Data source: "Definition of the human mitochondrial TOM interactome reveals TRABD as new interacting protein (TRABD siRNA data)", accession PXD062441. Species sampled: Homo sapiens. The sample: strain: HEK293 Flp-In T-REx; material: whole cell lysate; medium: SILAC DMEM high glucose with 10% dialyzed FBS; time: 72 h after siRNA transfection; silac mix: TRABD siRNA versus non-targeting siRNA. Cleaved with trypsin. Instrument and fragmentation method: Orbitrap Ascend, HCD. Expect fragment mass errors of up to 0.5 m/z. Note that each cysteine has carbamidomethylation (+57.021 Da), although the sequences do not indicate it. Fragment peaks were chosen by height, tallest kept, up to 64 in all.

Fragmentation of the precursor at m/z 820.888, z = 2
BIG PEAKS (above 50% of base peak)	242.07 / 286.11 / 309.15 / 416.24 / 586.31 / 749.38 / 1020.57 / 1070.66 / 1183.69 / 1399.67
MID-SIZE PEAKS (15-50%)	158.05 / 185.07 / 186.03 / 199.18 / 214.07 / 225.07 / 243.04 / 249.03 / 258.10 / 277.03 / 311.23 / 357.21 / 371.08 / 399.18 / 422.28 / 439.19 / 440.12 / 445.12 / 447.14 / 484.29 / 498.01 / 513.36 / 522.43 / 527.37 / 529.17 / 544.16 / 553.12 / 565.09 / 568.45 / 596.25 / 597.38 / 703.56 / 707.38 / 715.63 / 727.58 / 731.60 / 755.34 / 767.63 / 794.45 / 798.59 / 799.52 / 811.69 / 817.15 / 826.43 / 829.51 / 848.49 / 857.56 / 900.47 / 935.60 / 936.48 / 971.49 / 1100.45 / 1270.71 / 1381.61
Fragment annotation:
  416.24 y3 +CTK[Label:13C(6)15N(2)]
  586.31 y5 +GI
  749.38 y6 +Y
  848.49 y7 +V
  1020.57 y9 +GD
  1183.69 y10 +Y
  1270.71 y11 +S
  1399.67 y12 +E
  242.07 b2 +IQ
  371.08 b3 +E
  399.18 y3-NH3
  1381.61 y12-H2O
  225.07 b2-NH3
  214.07 a2
Peptide candidates: {"IQESYGDVYGICTK[Label:13C(6)15N(2)]": "confident"}
PTMs: a heavy SILAC label on K14
Calculated mass: 1639.7643 Da
Share of listed intensity explained: 37%
Bonds covered: 8 of 13
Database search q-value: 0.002
Order not fixed by the main ion series: I1-Q2, G6-D7, G10-I11, C12-K14